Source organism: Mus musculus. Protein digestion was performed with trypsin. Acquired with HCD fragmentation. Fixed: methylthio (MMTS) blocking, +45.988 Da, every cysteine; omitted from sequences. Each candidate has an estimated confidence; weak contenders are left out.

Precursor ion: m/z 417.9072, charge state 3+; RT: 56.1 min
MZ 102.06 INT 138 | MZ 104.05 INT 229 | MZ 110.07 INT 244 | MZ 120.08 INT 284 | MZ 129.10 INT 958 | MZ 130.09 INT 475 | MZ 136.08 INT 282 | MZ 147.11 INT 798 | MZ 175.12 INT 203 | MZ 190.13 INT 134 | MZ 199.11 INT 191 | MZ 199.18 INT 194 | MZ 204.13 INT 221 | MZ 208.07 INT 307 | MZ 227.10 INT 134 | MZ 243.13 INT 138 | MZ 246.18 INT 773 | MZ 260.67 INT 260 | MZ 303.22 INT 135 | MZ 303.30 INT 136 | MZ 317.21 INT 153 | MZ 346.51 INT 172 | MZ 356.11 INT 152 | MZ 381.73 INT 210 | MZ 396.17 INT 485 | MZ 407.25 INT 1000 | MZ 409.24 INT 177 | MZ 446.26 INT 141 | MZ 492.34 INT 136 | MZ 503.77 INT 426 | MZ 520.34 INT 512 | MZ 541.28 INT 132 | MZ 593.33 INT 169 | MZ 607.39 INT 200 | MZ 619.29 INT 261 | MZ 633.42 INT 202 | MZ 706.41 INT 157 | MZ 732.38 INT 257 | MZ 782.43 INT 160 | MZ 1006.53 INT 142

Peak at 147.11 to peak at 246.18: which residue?
The separation is 99.07, consistent with valine (V) at residue mass 99.07.

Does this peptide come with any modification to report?
No modifications to list.

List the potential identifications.
RIHLLEEDVK
Est. probability: 0.99

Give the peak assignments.
407.25 (b3), 129.10 (y1-H2O), 147.11 (y1), 246.18 (y2), 520.34 (b4), 130.09 (y1-NH3), 503.77 (b8 2+), 619.29 (y5), 260.67 (b4 2+), 732.38 (y6), 110.07 (imm. H), 204.13 (b3 2+), 381.73 (b6 2+), 633.42 (b5), 317.21 (b5 2+), 1006.53 (b8), 446.26 (b7 2+), 102.06 (imm. E), 243.13 (int. LE), 492.34 (a4)

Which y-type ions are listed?
y1, y2, y5 and y6.